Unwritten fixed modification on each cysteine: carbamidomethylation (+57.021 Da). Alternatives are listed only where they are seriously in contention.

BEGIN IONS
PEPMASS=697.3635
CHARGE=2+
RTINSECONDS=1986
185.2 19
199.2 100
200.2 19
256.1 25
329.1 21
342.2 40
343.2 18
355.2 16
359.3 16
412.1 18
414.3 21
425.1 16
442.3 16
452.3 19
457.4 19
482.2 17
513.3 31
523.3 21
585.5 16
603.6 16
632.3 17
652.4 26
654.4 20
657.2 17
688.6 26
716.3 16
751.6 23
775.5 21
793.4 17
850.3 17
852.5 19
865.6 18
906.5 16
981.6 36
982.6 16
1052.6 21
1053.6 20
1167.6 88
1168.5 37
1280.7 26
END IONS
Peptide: IIDATEDLAAAYK
ID confidence: 0.99
Competing matches: n/a
Theoretical neutral mass: 1392.7137 Da
Precursor mass error: -0.9 ppm
Explained intensity: 46%
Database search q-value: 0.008
Measured neutral mass: 1392.712 Da
Marked peaks:
y4 452.3
y5 523.3
y7 751.6
y9 981.6
y10 1052.6
y11 1167.6
y12 1280.7
b3 342.2
a2 199.2
precursor-H2O++ 688.6
y9 isotope 982.6
y11 isotope 1168.5

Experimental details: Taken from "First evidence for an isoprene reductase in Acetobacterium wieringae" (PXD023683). Experimental condition: organism: enrichment culture (Acetobacterium wieringae and Comamonas sp.); material: cells; medium: H2/bicarbonate minimal medium; treatment: isoprene; time: 10 days. Peptides were generated by digestion with trypsin. Tandem mass spectra were obtained on Orbitrap Fusion Lumos by means of HCD fragmentation. Fragments were measured at unit resolution, so match them within 0.5 m/z.